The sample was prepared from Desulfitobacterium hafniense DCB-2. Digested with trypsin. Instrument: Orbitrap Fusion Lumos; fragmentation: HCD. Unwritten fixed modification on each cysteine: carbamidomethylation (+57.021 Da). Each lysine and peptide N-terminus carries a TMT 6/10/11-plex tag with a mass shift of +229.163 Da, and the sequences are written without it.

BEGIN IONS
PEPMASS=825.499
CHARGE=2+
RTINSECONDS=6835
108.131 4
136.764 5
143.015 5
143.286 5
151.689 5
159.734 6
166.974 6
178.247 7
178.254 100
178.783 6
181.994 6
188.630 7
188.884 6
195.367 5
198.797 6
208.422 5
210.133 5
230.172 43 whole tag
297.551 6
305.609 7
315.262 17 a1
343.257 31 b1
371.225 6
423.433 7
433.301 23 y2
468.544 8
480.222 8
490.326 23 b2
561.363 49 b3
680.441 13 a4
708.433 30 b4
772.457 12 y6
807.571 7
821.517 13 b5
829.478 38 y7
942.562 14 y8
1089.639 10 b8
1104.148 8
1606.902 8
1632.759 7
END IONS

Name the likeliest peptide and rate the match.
{"LFAFLGPNGAGK": "99%"}

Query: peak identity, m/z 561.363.
It is b3 at m/z 561.363: the first 3 residues (LFA), charge 1+.

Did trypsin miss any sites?
Missed cleavages: none.

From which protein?
ABC transporter related (Dhaf_3238, B8G1K4), residues 32 to 43.

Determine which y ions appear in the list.
y2, y6, y7 and y8.